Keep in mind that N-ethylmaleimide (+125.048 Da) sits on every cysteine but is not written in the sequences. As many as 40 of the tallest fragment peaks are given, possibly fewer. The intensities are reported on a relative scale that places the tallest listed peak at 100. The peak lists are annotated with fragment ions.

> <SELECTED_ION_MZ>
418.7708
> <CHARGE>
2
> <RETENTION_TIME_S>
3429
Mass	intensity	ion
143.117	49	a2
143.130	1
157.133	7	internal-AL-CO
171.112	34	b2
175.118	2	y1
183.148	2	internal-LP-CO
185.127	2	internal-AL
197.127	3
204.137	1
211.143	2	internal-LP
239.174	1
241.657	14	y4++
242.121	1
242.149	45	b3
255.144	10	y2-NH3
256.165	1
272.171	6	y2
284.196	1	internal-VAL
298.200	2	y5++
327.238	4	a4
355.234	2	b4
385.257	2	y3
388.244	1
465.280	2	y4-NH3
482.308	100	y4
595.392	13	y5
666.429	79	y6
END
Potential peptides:
#1 AVALPLPR: near certain
PTMs: none | Molecular formula: C39H69N11O9 | Calculated monoisotopic mass: 835.5280 Da | Explained intensity: 97% | Bond coverage: 6 of 7 | Protein match: BY PROTMAP: gi|472586290|gb|EMS23818.1| rRNA processing protein [Rhodosporidium toruloides NP11] gi|647397624|emb|CDR40811.1| RHTO0S05e07514g1_1 [Rhodosporidium toruloides] (FGENESH: predicted gene_12.169, A0A0K3CME6) | Residues: 39-46 | Protein's organism: Rhodotorula toruloides | Neutral mass: 835.527 Da

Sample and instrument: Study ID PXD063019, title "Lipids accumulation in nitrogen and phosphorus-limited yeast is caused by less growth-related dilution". Species in the dataset: Yarrowia lipolytica and Rhodotorula toruloides. Sample details: strain: IFO0880; material: cells; method: label-free data-dependent acquisition, Orbitrap Fusion Lumos. Protease for the digest: trypsin. Dissociation method: HCD.